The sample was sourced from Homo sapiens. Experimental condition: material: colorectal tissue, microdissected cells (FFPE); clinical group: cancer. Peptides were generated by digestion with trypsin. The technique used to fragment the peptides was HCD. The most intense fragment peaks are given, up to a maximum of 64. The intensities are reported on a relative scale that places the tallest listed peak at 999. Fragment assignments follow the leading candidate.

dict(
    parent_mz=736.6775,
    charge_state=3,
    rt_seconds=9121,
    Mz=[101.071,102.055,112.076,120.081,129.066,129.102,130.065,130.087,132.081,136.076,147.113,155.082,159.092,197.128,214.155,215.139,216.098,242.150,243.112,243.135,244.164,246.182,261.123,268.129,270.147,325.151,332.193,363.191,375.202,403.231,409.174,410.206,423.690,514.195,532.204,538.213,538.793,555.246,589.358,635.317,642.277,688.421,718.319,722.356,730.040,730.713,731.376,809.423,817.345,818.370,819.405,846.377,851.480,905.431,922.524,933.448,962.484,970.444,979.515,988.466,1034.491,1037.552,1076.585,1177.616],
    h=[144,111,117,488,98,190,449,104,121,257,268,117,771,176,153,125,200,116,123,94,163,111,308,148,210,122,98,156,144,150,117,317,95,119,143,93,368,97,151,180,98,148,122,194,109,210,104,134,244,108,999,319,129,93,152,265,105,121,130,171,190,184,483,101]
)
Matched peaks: 819.405 [y8], 159.092 [W immonium], 410.206 [y8²⁺], 147.113 [y1], 933.448 [y9], 722.356 [y7], 1034.491 [y10], 129.102 [y1-H2O], 635.317 [y6], 988.466 [b9], 214.155 [a2], 403.231 [y4], 101.071 [a1], 970.444 [b9-H2O], 242.150 [b2], 102.055 [E immonium], 130.087 [y1-NH3], 332.193 [y3], 642.277 [b6-H2O], 555.246 [b5-H2O]
Peptide call: QLN[+0.9840]SESLSQWTNPSTMANAK - about even, 45% / QLNSESLSQ[+0.9840]WTNPSTMANAK - less likely, 30% / Q[+0.9840]LNSESLSQWTNPSTMANAK - less likely, 20%